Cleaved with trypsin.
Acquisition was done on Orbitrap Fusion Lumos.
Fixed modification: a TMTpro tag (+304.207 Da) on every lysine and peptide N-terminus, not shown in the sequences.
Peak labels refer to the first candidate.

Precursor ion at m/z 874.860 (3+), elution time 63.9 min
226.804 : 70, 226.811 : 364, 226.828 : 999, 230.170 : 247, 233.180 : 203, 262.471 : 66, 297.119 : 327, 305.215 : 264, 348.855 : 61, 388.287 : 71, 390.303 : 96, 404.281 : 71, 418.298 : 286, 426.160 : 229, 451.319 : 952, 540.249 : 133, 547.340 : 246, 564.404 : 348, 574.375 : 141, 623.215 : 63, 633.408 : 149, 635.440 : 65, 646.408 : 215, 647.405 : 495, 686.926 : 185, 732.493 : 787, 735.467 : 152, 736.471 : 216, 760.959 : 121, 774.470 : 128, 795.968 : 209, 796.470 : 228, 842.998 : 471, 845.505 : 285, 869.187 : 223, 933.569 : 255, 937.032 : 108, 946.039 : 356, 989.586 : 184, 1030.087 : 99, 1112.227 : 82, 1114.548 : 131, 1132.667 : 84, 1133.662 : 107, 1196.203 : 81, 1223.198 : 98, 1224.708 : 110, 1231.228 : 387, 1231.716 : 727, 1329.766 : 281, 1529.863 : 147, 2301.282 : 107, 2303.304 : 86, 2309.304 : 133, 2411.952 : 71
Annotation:
- 451.319: y1
- 564.404: y2
- 635.440: y3
- 732.493: y4
- 933.569: y6
- 1329.766: y10
- 418.298: b1
- 547.340: b2
- 646.408: b3
- 774.470: b5
- 647.405: b7++
- 795.968: b10++
- 845.505: b11++
- 946.039: b13++
- 1030.087: b15++
- 686.926: b8-H2O++
- 937.032: b13-H2O++
- 390.303: a1
- 869.187: prec-NH3+++
- 305.215: cleaved tag
- 796.470: b10++ M+1
Call: IEVGASKPEAVSNPALK
P(correct): 99%
PTMs: only the fixed ones
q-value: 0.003
Protein match: Elongation factor Ts (tsf, P61331)
Taxon: Bdellovibrio bacteriovorus
Specificity: one end was not made by the enzyme